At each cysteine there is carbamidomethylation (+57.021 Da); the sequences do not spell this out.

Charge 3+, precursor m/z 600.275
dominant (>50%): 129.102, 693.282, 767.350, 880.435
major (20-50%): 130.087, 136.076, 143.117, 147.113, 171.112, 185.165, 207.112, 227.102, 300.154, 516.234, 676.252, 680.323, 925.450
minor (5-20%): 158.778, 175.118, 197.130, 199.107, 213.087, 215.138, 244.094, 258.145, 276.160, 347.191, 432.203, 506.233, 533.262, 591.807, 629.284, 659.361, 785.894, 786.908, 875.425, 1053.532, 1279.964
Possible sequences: {"FFHM[+15.9949]NPELSFQEEK": "99%"}
Mods: oxidation on M4
Molecular formula: C82H115N19O25S
Cleavages seen: 8 of 13
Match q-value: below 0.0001
Organism: Bacillus atrophaeus
Precursor neutral mass: 1797.803 Da
Residues the ladder does not order: F1-H3, M4-N5, P6-E7, Q11-E12
Explained peaks: 129.10 (y(1)-H2O); 767.35 (y(6)); 693.28 (b(5)); 880.44 (y(7)); 147.11 (y(1)); 680.32 (y(5)); 676.25 (b(5)-NH3); 130.09 (y(1)-NH3); 227.10 (int PE); 516.23 (y(4)-NH3); 432.20 (b(3)); 629.28 (b(5)-CH4SO); 258.15 (y(2)-H2O); 199.11 (int PE-CO); 276.16 (y(2)); 533.26 (y(4))

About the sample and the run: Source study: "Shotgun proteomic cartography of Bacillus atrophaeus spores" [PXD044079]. The sample was obtained from Bacillus atrophaeus ATCC 9372. Experimental condition: strain: ATCC 9372; material: spores; extract: SDS-PAGE single band, trypsin digest. Digestion was done with trypsin. Mass spectrometer used: Q Exactive HF.